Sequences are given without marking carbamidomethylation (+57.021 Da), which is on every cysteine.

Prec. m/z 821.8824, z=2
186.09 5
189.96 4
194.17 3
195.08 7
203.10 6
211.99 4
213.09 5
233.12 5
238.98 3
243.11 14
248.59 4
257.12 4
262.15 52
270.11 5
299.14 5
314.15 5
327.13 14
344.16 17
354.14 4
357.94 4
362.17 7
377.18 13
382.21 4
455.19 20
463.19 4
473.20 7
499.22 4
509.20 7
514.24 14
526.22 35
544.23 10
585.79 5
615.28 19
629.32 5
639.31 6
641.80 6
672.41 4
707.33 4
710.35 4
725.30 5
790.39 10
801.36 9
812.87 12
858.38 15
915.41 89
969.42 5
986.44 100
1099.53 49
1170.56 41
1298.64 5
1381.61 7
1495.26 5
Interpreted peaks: 262.15 is y2 +SR, 377.18 is y3 +D, 514.24 is y4 +H, 615.28 is y5 +T, 801.36 is y6 +W, 858.38 is y7 +G, 915.41 is y8 +G, 986.44 is y9 +A, 1099.53 is y10 +L, 1170.56 is y11 +A, 585.79 is y11 2+, 473.20 is b5, 544.23 is b6 +A, 1381.61 is b14, 969.42 is y9-NH3, 213.09 is b2-H2O, 270.11 is b3-H2O, 327.13 is b4-H2O, 455.19 is b5-H2O, 526.22 is b6-H2O, 639.31 is b7-H2O, 710.35 is b8-H2O, 203.10 is a2, 812.87 is precursor-H2O 2+, 186.09 is int GQ, 243.11 is int GGQ, 257.12 is int GQA, 314.15 is int GGQA, 344.16 is int TGGQ, 354.14 is int THD
Suggested sequence: ETGGQALAGGWTHDSR
Certainty: near certain, 99%
Chemical formula: C68H103N23O25
Monoisotopic mass: 1641.7495 Da
Share of listed intensity explained: 84%
Cleavages seen: 10 of 15
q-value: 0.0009
Protein: NADH dehydrogenase [ubiquinone] flavoprotein 1, mitochondrial (CTHT_0040970, G0SA46)
Precursor neutral mass: 1641.750 Da

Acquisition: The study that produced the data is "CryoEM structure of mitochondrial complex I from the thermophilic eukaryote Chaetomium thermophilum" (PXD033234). The origin of the sample is Thermochaetoides thermophila. Sample details: material: purified mitochondrial complex I. Cleavage enzyme: trypsin. Spectra were recorded on Orbitrap Fusion Lumos using HCD fragmentation.